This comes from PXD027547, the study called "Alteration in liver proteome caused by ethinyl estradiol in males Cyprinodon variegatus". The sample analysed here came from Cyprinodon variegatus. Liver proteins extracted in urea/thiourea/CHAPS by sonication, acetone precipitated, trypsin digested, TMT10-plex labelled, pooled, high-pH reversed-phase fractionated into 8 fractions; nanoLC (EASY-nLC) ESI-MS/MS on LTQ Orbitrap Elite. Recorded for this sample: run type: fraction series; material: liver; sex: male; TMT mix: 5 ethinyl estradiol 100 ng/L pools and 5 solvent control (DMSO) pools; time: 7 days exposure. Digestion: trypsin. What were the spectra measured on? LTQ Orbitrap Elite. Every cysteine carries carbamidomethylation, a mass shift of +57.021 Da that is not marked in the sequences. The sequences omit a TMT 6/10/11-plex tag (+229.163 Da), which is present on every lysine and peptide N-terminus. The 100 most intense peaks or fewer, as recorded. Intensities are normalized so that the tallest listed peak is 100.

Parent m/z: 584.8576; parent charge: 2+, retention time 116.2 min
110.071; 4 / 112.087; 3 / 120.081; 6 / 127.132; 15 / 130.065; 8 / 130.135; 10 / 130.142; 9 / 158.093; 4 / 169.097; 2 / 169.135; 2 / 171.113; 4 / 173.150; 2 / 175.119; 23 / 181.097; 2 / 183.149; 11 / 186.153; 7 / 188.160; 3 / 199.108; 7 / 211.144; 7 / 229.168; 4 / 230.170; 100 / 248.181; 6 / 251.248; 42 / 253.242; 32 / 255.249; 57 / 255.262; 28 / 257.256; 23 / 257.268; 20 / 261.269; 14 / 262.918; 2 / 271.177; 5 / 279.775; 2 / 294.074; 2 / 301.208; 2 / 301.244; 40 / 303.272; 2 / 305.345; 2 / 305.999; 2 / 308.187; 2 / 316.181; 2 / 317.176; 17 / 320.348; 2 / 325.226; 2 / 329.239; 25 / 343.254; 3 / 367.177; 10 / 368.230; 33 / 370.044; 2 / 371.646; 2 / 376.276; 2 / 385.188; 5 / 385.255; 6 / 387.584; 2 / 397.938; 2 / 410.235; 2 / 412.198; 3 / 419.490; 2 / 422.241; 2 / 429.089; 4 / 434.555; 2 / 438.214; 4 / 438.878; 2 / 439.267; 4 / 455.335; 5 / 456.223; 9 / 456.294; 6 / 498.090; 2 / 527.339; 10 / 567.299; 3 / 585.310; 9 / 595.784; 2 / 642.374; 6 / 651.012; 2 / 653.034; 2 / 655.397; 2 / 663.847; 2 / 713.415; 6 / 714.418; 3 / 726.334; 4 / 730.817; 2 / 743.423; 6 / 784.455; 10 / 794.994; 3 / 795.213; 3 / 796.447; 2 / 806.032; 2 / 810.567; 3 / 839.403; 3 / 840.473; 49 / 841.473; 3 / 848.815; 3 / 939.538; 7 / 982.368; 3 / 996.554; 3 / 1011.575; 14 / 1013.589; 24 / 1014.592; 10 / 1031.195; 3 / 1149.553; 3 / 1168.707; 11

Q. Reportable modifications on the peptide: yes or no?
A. No, there is none to report.

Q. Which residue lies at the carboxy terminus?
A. Arginine (R)

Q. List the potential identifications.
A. VPTWAPLR, near certain

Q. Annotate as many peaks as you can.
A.
- imm(R-NH3), 112.09
- reporter ion, 127.13
- reporter ion, 130.14
- reporter ion, 130.14
- y1-NH3, 158.09
- y1, 175.12
- whole tag, 230.17
- y2-NH3, 271.18
- a1, 301.24
- b1, 329.24
- int PTW-H2O, 367.18
- y3-NH3, 368.23
- int PTW, 385.19
- y3, 385.26
- y4-NH3, 439.27
- int PTWA, 456.22
- y4, 456.29
- b3, 527.34
- y5, 642.37
- b4, 713.42
- b4 M+1, 714.42
- y6, 743.42
- b5, 784.46
- y7, 840.47
- y7 M+1, 841.47
- precursor, 1168.71

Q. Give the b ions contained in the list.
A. b1, b3, b4 and b5.

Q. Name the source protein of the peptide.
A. Interleukin enhancer binding factor 3b (A0A3Q2FMH3), residues 239 to 246 (shared; other genes: 2).

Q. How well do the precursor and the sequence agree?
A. Calculation gives m/z 584.8556, hence an error of +3.4 ppm.

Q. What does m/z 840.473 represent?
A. What appears at m/z 840.473 is y7, namely the last 7 residues (PTWAPLR), charge 1+.